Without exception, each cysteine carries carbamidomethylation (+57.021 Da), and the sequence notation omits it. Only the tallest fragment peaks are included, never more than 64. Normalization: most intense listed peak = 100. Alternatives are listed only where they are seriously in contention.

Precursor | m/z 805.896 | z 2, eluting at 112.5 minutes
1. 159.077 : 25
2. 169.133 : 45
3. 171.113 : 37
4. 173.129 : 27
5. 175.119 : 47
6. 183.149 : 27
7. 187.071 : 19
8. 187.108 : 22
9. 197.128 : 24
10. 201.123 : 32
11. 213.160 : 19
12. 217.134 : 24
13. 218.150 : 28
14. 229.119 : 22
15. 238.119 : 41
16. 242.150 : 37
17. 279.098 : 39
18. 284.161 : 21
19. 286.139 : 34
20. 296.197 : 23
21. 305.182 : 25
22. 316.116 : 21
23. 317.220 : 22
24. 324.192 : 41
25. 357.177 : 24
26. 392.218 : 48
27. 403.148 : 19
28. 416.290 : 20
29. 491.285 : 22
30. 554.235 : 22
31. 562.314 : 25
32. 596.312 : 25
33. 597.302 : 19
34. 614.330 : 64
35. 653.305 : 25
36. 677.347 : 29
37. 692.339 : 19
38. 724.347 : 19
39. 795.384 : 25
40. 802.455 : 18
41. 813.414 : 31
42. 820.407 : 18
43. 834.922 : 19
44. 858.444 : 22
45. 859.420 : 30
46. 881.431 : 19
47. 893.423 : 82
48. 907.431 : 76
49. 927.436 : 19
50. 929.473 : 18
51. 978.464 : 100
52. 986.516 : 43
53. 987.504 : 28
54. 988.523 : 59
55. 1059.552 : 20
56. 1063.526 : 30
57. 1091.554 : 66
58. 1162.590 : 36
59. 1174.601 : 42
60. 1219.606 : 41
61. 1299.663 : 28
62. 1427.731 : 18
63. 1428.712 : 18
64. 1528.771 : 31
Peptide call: YDLGALASQMAEVSR
How sure: 0.99
PTMs: none
Calculated monoisotopic mass: 1609.7770 Da
Share of listed intensity explained: 27%
Cleavages seen: 9 of 14
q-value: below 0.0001
Source protein: Fido domain-containing protein (Rmet_4648, Q1LEB6)
Measured neutral mass: 1609.777 Da
Annotated peaks: y1 (175.12); int(LGA) (242.15); b2 (279.10); int(DLG) (286.14); int(DLGA) (357.18); y6 (692.34); y7 (820.41); y8 (907.43); y9 (978.46); y10 (1091.55); y11 (1162.59); y12 (1219.61)

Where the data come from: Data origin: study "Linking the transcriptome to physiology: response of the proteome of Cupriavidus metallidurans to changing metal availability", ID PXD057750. Sample: Cupriavidus metallidurans CH34. The sample: medium: Tris-buffered mineral salt medium with sodium gluconate. The enzyme used for digestion was trypsin. The measurements used Orbitrap Exploris 480 as the mass spectrometer and HCD for fragmentation.